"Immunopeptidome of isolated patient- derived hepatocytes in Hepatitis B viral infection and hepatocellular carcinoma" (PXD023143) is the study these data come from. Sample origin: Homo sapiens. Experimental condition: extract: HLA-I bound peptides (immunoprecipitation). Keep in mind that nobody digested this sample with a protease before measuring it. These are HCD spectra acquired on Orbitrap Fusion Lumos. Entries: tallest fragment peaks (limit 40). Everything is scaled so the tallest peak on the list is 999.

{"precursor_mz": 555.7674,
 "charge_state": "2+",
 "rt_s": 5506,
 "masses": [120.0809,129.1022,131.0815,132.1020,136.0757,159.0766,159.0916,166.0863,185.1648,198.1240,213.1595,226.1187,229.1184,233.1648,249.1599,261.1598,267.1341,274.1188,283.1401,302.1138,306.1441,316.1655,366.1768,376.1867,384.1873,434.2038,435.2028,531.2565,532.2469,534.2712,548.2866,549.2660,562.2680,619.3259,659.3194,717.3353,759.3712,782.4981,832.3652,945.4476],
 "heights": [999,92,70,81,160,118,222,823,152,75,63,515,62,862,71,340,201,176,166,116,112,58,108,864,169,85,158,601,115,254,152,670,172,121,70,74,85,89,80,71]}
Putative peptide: FLDWPQGTF - 99%
PTMs: none; Formula: C55H71N11O14; Calculated mass: 1109.5182 Da; Precursor mass error: +1.8 ppm; Bonds covered: 6 of 8; Source protein: Electron transfer flavoprotein subunit beta (ETFB, P38117); Organism: Homo sapiens; Neutral mass: 1109.520 Da
Identified fragments: 166.0863 (y(1)); 267.1341 (y(2)); 549.2660 (y(5)); 261.1598 (b(2)); 376.1867 (b(3)); 562.2680 (b(4)); 659.3194 (b(5)); 945.4476 (b(8)); 306.1441 (y(3)-H2O); 434.2038 (y(4)-H2O); 531.2565 (y(5)-H2O); 717.3353 (y(6)-H2O); 832.3652 (y(7)-H2O); 233.1648 (a(2)); 534.2712 (a(4)); 131.0815 (GT-CO internal); 159.0766 (GT internal); 198.1240 (PQ-CO internal); 226.1187 (PQ internal); 229.1184 (LD internal); 274.1188 (DW-CO internal); 283.1401 (PQG internal); 302.1138 (DW internal); 384.1873 (PQGT internal); 120.0809 (Imm-F); 159.0916 (Imm-W)